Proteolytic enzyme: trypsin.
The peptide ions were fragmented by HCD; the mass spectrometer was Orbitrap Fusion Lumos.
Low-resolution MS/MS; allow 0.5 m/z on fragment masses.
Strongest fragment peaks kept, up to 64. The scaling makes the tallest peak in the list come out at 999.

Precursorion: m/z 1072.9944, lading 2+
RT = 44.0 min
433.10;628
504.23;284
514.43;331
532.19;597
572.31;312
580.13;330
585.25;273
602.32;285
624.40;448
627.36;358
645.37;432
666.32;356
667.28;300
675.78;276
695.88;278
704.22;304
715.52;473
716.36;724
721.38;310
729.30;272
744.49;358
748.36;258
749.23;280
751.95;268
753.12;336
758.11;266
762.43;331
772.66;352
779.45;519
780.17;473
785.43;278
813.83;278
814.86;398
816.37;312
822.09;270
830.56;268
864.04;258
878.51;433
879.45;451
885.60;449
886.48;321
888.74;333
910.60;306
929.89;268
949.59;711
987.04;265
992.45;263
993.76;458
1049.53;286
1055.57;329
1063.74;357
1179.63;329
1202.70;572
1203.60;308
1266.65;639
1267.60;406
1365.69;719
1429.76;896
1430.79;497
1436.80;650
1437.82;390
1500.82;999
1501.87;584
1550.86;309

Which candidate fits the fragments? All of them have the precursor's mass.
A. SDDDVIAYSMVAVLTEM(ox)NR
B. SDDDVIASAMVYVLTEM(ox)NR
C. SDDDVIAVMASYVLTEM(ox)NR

Option A, SDDDVIAYSMVAVLTEM(ox)NR. Matched ions (b and y): 14 for A, 11 for B and 11 for C.

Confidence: firm, 99%
Peak assignments:
- 1500.82: y13
- 1429.76: y12
- 716.36: b7
- 949.59: y8
- 1266.65: y11
- 433.10: b4
- 532.19: b5
- 1501.87: y13 13C
- 779.45: y6
- 1430.79: y12 13C
- 715.52: y12^2
- 879.45: b8
- 878.51: y7
- 645.37: b6
- 627.36: b6-H2O
- 666.32: y5
- 1179.63: y10
- 504.23: a5